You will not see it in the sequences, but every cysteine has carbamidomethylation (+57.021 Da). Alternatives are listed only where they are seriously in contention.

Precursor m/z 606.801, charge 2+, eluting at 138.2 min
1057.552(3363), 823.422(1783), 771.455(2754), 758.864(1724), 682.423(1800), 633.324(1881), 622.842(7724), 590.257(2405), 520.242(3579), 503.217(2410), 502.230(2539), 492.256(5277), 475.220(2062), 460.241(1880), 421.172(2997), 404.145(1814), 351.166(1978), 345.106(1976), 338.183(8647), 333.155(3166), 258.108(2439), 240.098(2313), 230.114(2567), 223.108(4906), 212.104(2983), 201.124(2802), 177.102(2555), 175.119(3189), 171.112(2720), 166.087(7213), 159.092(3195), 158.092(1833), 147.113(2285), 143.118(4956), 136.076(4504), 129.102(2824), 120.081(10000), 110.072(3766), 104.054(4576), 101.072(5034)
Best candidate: QEYVLTQQGF
Est. probability: 0.99
Mods: none
Calculated mass: 1211.5823 Da
Explained intensity: 43%
Backbone bonds with an ion: 7 of 9
Protein's organism: Homo sapiens
Order taken from the database: Q1-E2, T6-Q7
Fragment assignments:
a1	101.072
F immonium	120.081
Y immonium	136.076
y1	166.087
y2	223.108
a2	230.114
b2-H2O	240.098
b2	258.108
y3-H2O	333.155
y3	351.166
b3-NH3	404.145
b3	421.172
b4-H2O	502.230
b4-NH3	503.217
b4	520.242
b5	633.324

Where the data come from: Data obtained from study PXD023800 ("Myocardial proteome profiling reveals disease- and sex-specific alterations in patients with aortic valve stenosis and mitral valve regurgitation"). Taxonomy: Homo sapiens. Experimental condition: run type: pooled QC; method: Q Exactive HF-X, label-free data-dependent acquisition, unfractionated. Protease for the digest: trypsin. Fragmented using HCD.